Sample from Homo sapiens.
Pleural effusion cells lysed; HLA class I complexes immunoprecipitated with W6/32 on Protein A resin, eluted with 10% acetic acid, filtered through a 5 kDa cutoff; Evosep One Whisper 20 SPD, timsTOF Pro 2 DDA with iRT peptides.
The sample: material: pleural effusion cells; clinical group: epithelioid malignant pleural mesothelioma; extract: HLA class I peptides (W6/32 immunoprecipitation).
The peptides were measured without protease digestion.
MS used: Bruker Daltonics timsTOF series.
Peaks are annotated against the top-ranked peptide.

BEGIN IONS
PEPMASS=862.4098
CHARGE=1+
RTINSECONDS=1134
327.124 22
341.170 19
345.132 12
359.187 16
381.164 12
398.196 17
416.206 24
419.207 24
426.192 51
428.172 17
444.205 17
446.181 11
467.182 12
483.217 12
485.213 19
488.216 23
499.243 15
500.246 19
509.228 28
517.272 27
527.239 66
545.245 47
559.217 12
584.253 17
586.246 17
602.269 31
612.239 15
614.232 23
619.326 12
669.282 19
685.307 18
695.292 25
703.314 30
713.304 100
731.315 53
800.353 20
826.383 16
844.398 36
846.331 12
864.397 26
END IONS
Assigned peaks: [(419.207, "y4"), (619.326, "y6"), (345.132, "b4"), (444.205, "b5"), (545.245, "b6"), (602.269, "b7"), (731.315, "b8"), (500.246, "y5-H2O"), (327.124, "b4-H2O"), (426.192, "b5-H2O"), (527.239, "b6-H2O"), (584.253, "b7-H2O"), (713.304, "b8-H2O"), (416.206, "a5"), (703.314, "a8"), (844.398, "parent-H2O"), (359.187, "internal GTVT")]
Top hit: GEGTVTGEL - good
Formula: C35H59N9O16; Monoisotopic mass: 861.4080 Da; Precursor error: -6.3 ppm; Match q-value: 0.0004; From protein: E3 ubiquitin-protein ligase HECTD1 (HECTD1, Q9ULT8); Protein positions: 1297-1305; Species: Homo sapiens; Order not shown by the fragments: G1-G3